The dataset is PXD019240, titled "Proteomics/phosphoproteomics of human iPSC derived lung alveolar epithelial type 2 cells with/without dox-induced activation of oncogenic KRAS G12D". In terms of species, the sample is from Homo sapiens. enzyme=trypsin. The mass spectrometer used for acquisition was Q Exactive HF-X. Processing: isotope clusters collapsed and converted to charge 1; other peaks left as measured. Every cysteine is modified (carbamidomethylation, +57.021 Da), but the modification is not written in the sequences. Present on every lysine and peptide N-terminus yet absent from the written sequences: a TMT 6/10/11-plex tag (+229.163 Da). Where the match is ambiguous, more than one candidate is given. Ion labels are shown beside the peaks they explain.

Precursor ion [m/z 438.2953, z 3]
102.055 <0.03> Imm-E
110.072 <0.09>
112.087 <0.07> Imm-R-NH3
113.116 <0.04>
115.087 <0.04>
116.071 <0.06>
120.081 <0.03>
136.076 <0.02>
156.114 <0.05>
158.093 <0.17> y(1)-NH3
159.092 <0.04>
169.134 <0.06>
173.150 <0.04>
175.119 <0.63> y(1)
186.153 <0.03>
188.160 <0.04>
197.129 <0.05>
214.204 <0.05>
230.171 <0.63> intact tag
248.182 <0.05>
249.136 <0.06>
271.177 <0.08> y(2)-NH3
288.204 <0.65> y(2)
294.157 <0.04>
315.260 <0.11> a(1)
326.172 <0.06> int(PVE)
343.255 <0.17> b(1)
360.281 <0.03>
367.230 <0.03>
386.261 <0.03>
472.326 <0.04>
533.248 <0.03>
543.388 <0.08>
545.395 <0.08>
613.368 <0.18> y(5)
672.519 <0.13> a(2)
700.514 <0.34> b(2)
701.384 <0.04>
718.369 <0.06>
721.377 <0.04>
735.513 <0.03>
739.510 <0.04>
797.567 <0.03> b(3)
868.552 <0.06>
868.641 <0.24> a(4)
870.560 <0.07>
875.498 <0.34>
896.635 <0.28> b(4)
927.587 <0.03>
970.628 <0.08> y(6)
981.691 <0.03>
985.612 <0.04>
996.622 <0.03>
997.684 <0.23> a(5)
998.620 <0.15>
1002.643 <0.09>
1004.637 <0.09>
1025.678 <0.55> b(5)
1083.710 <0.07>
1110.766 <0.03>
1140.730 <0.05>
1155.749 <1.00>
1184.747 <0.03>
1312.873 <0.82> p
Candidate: LKPVELR (almost certain, 99%)
Calculated monoisotopic mass: 1311.8644 Da
Share of listed intensity explained: 62%
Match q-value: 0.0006
Neutral mass: 1311.864 Da